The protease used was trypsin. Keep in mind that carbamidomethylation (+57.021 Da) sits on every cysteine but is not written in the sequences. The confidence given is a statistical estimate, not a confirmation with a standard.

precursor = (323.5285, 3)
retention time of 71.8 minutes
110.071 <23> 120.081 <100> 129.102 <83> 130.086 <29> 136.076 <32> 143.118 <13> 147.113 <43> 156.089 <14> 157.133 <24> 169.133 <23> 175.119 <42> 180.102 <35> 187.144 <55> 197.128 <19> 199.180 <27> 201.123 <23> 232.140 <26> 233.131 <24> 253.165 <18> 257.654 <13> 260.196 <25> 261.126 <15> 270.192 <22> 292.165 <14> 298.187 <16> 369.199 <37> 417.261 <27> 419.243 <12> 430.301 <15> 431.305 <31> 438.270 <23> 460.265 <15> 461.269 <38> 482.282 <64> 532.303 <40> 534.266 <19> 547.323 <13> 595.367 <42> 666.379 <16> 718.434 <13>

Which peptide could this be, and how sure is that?
LM(+15.99)IILHGR (prob. 0.99)

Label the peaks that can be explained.
Imm-H	110.071
y1+	175.119
b2-CH4SO+	197.128
y2+	232.140
a2+	233.131
b2+	261.126
y5++	298.187
y3+	369.199
y4+	482.282
y5+	595.367

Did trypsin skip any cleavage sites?
There are none.

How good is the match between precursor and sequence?
The error is 0.0 ppm, given a calculated m/z of 323.5285.